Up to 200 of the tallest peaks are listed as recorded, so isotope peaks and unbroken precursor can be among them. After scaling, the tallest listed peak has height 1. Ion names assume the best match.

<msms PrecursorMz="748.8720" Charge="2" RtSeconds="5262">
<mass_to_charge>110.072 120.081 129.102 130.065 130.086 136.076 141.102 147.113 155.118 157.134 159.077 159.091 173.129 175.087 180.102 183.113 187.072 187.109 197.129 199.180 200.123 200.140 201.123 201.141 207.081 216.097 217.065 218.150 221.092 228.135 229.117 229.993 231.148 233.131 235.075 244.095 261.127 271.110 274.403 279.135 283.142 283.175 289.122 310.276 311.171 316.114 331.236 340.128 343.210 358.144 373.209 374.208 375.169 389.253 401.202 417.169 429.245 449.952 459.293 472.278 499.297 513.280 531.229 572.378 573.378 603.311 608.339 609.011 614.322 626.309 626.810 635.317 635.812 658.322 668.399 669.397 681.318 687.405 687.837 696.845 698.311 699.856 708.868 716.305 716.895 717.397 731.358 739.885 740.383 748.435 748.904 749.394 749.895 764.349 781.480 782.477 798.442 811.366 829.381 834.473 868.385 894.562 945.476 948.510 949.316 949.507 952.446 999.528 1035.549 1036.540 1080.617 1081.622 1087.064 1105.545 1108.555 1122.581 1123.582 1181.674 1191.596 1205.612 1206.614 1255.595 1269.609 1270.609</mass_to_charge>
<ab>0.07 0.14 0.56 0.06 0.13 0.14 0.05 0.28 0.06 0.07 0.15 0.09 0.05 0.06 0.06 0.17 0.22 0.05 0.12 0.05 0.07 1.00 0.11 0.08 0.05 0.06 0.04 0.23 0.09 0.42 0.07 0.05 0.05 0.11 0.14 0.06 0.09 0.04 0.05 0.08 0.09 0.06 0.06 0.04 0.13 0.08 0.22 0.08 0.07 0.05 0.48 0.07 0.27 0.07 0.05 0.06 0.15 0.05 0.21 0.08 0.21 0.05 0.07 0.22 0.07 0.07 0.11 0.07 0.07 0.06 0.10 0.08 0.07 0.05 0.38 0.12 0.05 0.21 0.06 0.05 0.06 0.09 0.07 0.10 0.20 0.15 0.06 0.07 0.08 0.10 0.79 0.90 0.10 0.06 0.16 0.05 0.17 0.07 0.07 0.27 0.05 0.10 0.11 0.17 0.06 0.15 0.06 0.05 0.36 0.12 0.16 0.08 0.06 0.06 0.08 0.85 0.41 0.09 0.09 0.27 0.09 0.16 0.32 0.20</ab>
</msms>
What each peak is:
- 147.11: y1
- 218.15: y2
- 331.24: y3
- 459.29: y4
- 572.38: y5
- 687.41: y6
- 834.47: y7
- 948.51: y8
- 1035.55: y9
- 1122.58: y10
- 1269.61: y11
- 635.32: y11(2+)
- 228.14: b2
- 375.17: b3
- 129.10: y1-18
- 130.09: y1-17
- 201.12: y2-17
- 1105.55: y10-17
- 1205.61: y11-64
- 603.31: y11-64(2+)
- 626.31: y11-18(2+)
- 311.17: b3-64
- 358.14: b3-17
- 531.23: b5-18
- 200.14: a2
- 207.08: int. M(+15.99)S-28
- 217.07: int. M(+15.99)S-18
- 229.12: int. DL
- 233.13: int. LM(+15.99)-28
- 235.08: int. M(+15.99)S
- 261.13: int. LM(+15.99)
- 120.08: F immonium
- 201.14: a2 M+1
- 573.38: y5 M+1
- 626.81: y11-18(2+) M+1
- 635.81: y11(2+) M+1
- 949.51: y8 M+1
- 1123.58: y10 M+1
- 1206.61: y11-64 M+1
- 1270.61: y11 M+1
Top candidate: NLM(+15.99)SSNFDLQLAK
Confidence in the match: 0.99
Mods: oxidation on M3 | Elemental formula: C64H105N17O22S | Theoretical neutral mass: 1495.7341 Da | Error: -3.1 ppm | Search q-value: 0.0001 | Protein match: ATP-dependent RNA helicase DBP10 (DBP10, Q12389) | Residues: 612-624 | Residues the ladder does not order: N1-L2

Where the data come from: The material is from Saccharomyces cerevisiae. The sample: treatment: anti-FLAG pull-down (bait Xrn1-FLAG); extract: SDS-PAGE in-gel tryptic digest. Peptides were generated by digestion with trypsin. Instrument: Q Exactive; fragmentation: HCD.